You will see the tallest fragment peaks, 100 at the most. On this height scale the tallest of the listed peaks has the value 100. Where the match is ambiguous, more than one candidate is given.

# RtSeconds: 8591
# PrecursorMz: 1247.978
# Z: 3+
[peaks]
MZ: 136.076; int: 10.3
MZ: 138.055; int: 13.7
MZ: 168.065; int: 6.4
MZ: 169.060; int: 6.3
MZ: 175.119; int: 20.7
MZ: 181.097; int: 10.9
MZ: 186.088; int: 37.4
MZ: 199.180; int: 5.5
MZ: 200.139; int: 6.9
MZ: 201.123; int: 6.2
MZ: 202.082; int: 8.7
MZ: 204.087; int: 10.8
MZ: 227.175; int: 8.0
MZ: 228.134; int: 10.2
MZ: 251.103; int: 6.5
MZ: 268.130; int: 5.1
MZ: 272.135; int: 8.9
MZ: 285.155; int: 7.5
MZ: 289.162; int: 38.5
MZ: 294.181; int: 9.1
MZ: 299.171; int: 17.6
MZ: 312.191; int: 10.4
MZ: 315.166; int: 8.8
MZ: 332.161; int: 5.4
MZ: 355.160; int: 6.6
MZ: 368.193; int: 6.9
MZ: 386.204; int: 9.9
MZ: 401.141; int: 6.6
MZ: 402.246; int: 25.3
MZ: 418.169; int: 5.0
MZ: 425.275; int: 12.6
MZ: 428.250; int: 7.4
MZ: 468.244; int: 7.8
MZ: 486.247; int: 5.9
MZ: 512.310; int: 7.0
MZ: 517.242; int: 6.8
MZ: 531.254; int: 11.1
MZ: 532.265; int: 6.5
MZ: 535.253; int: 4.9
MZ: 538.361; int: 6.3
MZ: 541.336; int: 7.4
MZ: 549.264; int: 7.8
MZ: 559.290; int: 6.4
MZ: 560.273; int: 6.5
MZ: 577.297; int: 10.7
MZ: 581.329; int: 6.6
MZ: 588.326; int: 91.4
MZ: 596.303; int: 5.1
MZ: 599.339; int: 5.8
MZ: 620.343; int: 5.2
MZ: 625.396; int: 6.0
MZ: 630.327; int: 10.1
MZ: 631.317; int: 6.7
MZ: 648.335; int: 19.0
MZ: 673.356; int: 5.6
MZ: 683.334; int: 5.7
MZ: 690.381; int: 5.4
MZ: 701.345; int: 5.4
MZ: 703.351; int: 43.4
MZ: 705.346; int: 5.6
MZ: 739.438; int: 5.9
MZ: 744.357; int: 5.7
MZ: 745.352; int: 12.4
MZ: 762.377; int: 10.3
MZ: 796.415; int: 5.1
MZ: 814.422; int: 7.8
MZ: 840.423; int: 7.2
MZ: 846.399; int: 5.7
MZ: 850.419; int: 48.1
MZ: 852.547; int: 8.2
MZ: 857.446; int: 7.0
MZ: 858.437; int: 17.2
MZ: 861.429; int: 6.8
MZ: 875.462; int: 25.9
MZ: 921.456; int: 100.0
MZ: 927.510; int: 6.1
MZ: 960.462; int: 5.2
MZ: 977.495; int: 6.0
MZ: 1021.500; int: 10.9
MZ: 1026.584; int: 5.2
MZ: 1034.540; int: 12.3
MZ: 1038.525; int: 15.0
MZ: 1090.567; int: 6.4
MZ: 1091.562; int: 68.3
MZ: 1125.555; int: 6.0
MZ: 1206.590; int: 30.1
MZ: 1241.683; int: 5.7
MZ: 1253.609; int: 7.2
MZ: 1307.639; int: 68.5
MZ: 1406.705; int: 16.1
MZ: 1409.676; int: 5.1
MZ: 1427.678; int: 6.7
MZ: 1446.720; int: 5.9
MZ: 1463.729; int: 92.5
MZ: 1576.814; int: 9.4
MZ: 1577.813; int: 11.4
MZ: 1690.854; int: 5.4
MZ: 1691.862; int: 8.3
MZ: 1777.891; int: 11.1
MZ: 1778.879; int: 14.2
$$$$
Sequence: GQISYVNLYSGASSPTILLSNIGVTDGIAFDWINR
Posterior probability: 0.99
Could also be: none found
Chemical formula: C169H261N43O53 | Matched intensity: 79% | Bond coverage: 27 of 34 | Measured neutral mass: 3740.912 Da | Order not shown by the fragments: G1-Q2, G11-A12, P15-L19
Fragment ions: Y immonium = 136.076; b2-NH3+ = 169.060; y1+ = 175.119; b2+ = 186.088; IL-CO internal = 199.180; NL-CO internal = 200.139; IS internal = 201.123; SN internal = 202.082; IL internal = 227.175; NL internal = 228.134; SY internal = 251.103; y2-NH3+ = 272.135; NIG internal = 285.155; y2+ = 289.162; PTI-H2O internal = 294.181; b3+ = 299.171; PTI internal = 312.191; LSN internal = 315.166; b4-H2O+ = 368.193; b4+ = 386.204; y3+ = 402.246; PTIL internal = 425.275; LLSN internal = 428.250; b5-H2O+ = 531.254; PTILL internal = 538.361; b5+ = 549.264; y4+ = 588.326; a6+ = 620.343; b6-H2O+ = 630.327; b6+ = 648.335; y5+ = 703.351; b7-NH3+ = 745.352; b7+ = 762.377; y6+ = 850.419; b8-H2O+ = 857.446; b8-NH3+ = 858.437; b8+ = 875.462; y7+ = 921.456; b9-NH3+ = 1021.500; y8+ = 1034.540; b9+ = 1038.525; y9+ = 1091.562; b10+ = 1125.555; y10+ = 1206.590; b12+ = 1253.609; y11+ = 1307.639; y12+ = 1406.705; b14-H2O+ = 1409.676; b14+ = 1427.678; y13+ = 1463.729; y14+ = 1576.814; y14+ isotope = 1577.813; y15+ = 1690.854; y15+ isotope = 1691.862; y16+ = 1777.891; y16+ isotope = 1778.879

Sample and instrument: Taxon: Mus musculus. Sample conditions: genotype: wild type; material: kidney; extract: integral membrane fraction (carbonate-extracted); time: adult. Digestion enzyme: trypsin.